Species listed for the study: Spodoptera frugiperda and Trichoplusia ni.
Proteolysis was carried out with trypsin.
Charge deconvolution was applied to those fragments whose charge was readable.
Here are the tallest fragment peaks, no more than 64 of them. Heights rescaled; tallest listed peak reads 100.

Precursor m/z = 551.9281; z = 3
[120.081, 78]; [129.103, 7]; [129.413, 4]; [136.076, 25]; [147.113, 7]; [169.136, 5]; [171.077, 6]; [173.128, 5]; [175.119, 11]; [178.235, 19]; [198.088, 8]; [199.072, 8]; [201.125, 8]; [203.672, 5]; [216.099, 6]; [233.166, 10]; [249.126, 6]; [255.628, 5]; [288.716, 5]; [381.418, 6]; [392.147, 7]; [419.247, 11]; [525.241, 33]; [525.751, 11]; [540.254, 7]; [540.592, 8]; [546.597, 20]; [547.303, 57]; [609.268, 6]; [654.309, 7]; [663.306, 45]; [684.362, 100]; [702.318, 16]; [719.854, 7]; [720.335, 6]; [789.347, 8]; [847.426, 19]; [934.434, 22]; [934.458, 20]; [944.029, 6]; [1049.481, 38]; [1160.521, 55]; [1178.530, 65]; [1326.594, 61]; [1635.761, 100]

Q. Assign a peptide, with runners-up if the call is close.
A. QSLFEDSYHQIMR
Assignment confidence: 0.99
Lower-ranked matches: none close

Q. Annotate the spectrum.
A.
120.081: imm(F)
136.076: imm(Y)
173.128: internal SL-CO
175.119: y1
198.088: b2-H2O
199.072: b2-NH3
201.125: internal SL
216.099: b2
392.147: internal FED
419.247: y3
525.241: y8 2+
547.303: y4
609.268: b10-H2O 2+
663.306: y10 2+
684.362: y5
702.318: b6-H2O
719.854: y11 2+
789.347: b7-H2O
847.426: y6
934.458: y7
1049.481: y8
1160.521: y9-H2O
1178.530: y9

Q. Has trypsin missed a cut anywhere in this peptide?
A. Zero missed sites.